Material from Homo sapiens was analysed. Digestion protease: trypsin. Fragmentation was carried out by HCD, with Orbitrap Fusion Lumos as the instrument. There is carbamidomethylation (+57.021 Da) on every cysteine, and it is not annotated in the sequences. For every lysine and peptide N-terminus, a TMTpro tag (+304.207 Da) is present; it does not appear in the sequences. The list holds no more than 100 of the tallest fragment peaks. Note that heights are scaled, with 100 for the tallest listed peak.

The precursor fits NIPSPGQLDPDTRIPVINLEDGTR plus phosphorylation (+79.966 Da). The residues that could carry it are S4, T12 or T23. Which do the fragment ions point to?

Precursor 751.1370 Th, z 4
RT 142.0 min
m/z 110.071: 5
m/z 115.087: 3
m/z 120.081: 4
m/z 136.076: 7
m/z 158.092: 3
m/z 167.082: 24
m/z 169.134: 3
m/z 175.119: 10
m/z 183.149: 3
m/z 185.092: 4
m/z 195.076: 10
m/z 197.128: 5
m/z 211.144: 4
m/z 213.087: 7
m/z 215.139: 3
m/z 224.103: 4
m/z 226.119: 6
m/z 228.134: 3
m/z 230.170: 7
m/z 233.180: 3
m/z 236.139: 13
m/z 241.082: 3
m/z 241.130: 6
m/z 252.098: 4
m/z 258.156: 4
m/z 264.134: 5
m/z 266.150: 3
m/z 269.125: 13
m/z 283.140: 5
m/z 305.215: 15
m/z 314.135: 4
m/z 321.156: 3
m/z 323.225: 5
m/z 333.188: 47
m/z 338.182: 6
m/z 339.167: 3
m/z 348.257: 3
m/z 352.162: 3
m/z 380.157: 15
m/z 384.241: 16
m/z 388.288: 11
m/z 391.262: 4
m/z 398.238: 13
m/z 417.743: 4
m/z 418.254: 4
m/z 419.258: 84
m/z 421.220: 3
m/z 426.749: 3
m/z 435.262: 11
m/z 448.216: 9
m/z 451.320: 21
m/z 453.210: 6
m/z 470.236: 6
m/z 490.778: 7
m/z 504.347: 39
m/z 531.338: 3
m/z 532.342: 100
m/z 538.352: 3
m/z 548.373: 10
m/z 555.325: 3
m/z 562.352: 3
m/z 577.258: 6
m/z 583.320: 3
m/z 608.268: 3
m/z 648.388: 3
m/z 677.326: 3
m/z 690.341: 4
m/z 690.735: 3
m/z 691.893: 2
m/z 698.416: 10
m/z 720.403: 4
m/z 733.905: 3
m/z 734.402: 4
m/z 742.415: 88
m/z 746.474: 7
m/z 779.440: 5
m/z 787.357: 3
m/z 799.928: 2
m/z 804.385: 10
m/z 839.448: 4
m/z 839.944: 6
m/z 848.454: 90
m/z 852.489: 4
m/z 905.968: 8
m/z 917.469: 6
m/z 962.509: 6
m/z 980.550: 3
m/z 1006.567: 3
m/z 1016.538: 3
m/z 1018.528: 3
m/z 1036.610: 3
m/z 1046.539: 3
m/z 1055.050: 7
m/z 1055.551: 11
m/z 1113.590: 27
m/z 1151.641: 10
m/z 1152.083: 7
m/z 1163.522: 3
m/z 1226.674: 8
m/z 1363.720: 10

S4 is the site: NIPS(ph)PGQLDPDTRIPVINLEDGTR. The observation of y13²⁺ at 742.415, y15²⁺ at 848.454 and y16²⁺ at 905.968 is consistent with S4 and inconsistent with T12. A fit to y3 at 333.188, y13²⁺ at 742.415 and y10 at 1113.590 is obtained with S4 and not with T23.

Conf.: 99%
Identified fragments:
175.119 → y1
333.188 → y3
448.216 → y4
577.258 → y5
690.341 → y6
804.385 → y7
917.469 → y8
1016.538 → y9
1113.590 → y10
1226.674 → y11
691.893 → y12²⁺
742.415 → y13²⁺
799.928 → y14²⁺
848.454 → y15²⁺
905.968 → y16²⁺
962.509 → y17²⁺
1055.050 → y19²⁺
419.258 → b1
532.342 → b2
158.092 → y1-NH3
258.156 → y2-H2O
787.357 → y7-NH3
733.905 → y13-NH3²⁺
839.944 → y15-NH3²⁺
1046.539 → y19-NH3²⁺
698.416 → b4-H3PO4
852.489 → b6-H3PO4
980.550 → b7-H3PO4
839.448 → b13-H3PO4²⁺
391.262 → a1
504.347 → a2
169.134 → PV-CO internal
183.149 → IP-CO internal
185.092 → DP-CO internal
197.128 → PV internal
211.144 → IP internal
213.087 → DP internal
228.134 → IN internal
283.140 → PGQ internal
314.135 → PDT internal
470.236 → PDTR internal
583.320 → PDTRI internal
305.215 → intact tag
734.402 → y13-NH3²⁺ isotope
1055.551 → y19²⁺ isotope